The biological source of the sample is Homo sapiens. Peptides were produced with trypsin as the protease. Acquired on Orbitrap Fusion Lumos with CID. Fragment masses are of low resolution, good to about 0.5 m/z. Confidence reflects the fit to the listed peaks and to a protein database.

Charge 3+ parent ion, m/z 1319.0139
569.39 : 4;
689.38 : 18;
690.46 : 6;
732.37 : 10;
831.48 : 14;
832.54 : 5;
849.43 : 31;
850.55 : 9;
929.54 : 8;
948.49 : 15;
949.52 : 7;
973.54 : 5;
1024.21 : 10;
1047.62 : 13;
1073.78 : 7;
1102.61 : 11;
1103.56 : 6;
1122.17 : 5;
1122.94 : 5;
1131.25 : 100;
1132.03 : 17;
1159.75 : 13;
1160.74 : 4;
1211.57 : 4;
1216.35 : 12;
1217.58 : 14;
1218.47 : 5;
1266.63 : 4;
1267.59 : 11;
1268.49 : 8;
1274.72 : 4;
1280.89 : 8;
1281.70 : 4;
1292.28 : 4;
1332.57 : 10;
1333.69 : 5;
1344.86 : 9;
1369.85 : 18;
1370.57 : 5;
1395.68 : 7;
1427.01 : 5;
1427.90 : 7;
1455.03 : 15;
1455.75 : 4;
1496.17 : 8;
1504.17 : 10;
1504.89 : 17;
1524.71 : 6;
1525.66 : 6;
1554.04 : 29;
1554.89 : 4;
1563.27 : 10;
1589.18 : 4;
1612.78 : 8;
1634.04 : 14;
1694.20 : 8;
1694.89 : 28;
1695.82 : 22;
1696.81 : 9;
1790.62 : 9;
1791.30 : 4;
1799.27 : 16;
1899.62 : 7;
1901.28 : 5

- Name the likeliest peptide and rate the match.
  - [+229.1629]-EPLYVGVDDDK[+229.1629]ANATVDGLEQGYVVC[+57.0215]PSEK[+229.1629]: 0.99

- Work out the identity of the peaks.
  - y4, 689.38
- y5, 849.43
- y6, 948.49
- y7, 1047.62
- y9, 1267.59
- y10, 1395.68
- y11, 1524.71
- y13, 1694.89
- y21^2, 1369.85
- y25^2, 1563.27
- y26^2, 1612.78
- y29^2, 1799.27
- b3, 569.39
- b4, 732.37
- b5, 831.48
- b8, 1102.61
- b9, 1217.58
- b10, 1332.57
- b14^2, 973.54
- b15^2, 1024.21
- b16^2, 1073.78
- b17^2, 1131.25
- b18^2, 1159.75
- b19^2, 1216.35
- b20^2, 1280.89
- b21^2, 1344.86
- b23^2, 1455.03
- b24^2, 1504.17
- b26^2, 1634.04
- b17-H2O^2, 1122.17
- b25^2 or y25-H2O^2, 1554.04
- b29^2 or y29-NH3^2, 1790.62
- y4 iso1, 690.46
- b5 iso1, 832.54
- y5 iso1, 850.55
- y6 iso1, 949.52
- b8 iso1, 1103.56
- b9 iso1, 1218.47
- y9 iso1, 1268.49
- b10 iso1, 1333.69
- y11 iso1, 1525.66
- y13 iso1, 1695.82